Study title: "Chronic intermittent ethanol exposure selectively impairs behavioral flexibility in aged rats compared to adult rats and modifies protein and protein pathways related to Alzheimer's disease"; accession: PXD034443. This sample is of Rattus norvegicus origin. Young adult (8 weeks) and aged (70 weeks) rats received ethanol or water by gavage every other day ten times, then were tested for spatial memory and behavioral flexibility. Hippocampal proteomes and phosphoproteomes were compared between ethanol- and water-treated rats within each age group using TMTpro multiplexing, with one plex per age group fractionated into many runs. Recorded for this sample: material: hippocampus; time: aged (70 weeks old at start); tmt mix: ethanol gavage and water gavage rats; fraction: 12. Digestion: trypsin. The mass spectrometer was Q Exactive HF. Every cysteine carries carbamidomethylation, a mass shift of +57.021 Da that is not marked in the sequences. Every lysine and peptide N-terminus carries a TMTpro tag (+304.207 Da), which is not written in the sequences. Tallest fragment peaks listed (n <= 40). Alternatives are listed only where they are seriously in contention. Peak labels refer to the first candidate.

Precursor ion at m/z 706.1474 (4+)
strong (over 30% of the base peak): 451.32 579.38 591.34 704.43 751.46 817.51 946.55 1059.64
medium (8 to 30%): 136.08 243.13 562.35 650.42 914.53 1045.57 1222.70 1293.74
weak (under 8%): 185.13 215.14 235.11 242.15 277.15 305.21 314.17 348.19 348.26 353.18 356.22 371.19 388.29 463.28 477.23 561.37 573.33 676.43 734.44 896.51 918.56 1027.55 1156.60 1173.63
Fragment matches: 136.08 Y immonium, 185.13 internal AL, 215.14 internal LE-CO, 235.11 internal YA, 242.15 internal QL, 243.13 internal LE, 277.15 internal IY, 305.21 cleaved tag, 314.17 internal ALE, 348.19 internal IYA, 353.18 internal EIQ-H2O, 356.22 internal LLE, 371.19 internal EIQ, 451.32 y1, 463.28 b2, 477.23 internal EIYA, 561.37 y2-H2O, 562.35 y2-NH3, 573.33 b3-H2O, 579.38 y2, 591.34 b3, 650.42 y3, 676.43 a4, 704.43 b4, 734.44 y4-NH3, 751.46 y4, 817.51 b5, 896.51 y5-H2O, 914.53 y5, 918.56 a6, 946.55 b6, 1027.55 y6-H2O, 1045.57 y6, 1059.64 b7, 1156.60 y7-NH3, 1173.63 y7, 1222.70 b8, 1293.74 b9
Shortlist:
- GTQLLEIYALEIQMYTAQK (99%)
Modified residues: only the fixed ones | Formula: C116[13C]14H211N25[15N]4O37S | Calculated monoisotopic mass: 2820.5592 Da | Precursor mass error: +0.4 ppm | Intensity explained: 99% | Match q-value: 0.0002 | Source protein: COP9 signalosome complex subunit 2 (Cops2, P61203) | Residues: 191-209 | Measured neutral mass: 2820.560 Da | Order not fixed by the main ion series: G1-T2, L10-I12